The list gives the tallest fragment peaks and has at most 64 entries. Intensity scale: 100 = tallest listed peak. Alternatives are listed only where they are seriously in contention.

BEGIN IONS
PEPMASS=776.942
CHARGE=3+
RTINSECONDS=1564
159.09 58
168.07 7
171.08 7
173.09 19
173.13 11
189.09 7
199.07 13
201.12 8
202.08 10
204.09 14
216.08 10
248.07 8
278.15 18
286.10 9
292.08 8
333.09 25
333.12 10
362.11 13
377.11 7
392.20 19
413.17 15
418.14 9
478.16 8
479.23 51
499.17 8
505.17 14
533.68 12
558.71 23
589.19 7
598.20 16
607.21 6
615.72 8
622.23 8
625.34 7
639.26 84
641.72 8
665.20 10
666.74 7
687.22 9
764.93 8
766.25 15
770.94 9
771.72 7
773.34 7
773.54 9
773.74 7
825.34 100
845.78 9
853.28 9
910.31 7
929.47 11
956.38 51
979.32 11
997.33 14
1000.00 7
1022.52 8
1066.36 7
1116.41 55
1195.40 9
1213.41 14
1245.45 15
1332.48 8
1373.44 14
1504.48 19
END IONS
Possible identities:
- TAC[Carbamidomethyl]GDC[Carbamidomethyl]TSGSSEC[Carbamidomethyl]MWC[Carbamidomethyl]SNMK, almost certain, 99%
Molecular formula: C87H137N27O36S6; Calculated mass: 2327.8044 Da; Explained intensity: 77%; Backbone bonds with an ion: 16 of 19; Neutral mass: 2327.804 Da
Fragment assignments:
imm W: 159.09
int(TS-H2O): 171.08
b2: 173.09
int(TS): 189.09
int(SN): 202.08
int(C[Carbamidomethyl]S): 248.07
y2: 278.15
int(C[Carbamidomethyl]M): 292.08
int(C[Carbamidomethyl]GD): 333.09
b3: 333.12
int(C[Carbamidomethyl]SN): 362.11
int(DC[Carbamidomethyl]T): 377.11
y3: 392.20
y6++: 413.17
int(C[Carbamidomethyl]MW): 478.16
y4: 479.23
b5: 505.17
y8++: 558.71
y5-NH3: 622.23
y5: 639.26
b6: 665.20
y10++: 666.74
b7: 766.25
prec-H2O+++: 770.94
y6: 825.34
b8: 853.28
b9: 910.31
y7: 956.38
b10-H2O: 979.32
b10: 997.33
b11-H2O: 1066.36
y8: 1116.41
b12-H2O: 1195.40
b12: 1213.41
y9: 1245.45
y10: 1332.48
b13: 1373.44
b14: 1504.48

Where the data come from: Conditions of this sample: material: plasma. Enzyme: trypsin. Note that fragmentation was by HCD.